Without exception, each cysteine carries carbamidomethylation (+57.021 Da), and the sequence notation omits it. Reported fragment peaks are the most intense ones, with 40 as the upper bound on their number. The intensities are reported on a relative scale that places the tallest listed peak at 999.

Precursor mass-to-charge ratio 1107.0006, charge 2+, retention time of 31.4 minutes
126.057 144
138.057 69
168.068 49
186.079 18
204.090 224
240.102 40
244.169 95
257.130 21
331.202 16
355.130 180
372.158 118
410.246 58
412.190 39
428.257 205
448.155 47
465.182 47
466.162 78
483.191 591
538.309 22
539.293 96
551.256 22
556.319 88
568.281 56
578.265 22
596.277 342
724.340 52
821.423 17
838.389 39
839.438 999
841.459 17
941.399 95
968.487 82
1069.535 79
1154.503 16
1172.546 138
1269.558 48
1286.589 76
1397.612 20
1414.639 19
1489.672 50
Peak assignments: y(2) +PK 244.169, y(3) +S 331.202, y(4) +P 428.257, y(5) +Q 556.319, y(8) +PGE 839.438, y(9) +E 968.487, y(10) +T 1069.535, y(4)-H2O 410.246, y(5)-H2O 538.309, y(5)-NH3 539.293, y(8)-H2O 821.423, int(QDQ) 372.158, int(PGEQ) 412.190, int(PGEQPS) 596.277
Best candidate: KQDQQLQNCTEPGEQPSPK at M+1
Confidence: outside chance, 35%
Close rivals: KQDQ[Deamidated]QLQNCTEPGEQPSPK (outside chance, 15%); KQDQQ[Deamidated]LQNCTEPGEQPSPK (outside chance, 10%); KQ[Deamidated]DQQLQNCTEPGEQPSPK (outside chance, 10%)

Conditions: The specimen is from Homo sapiens. Dissociation method: HCD.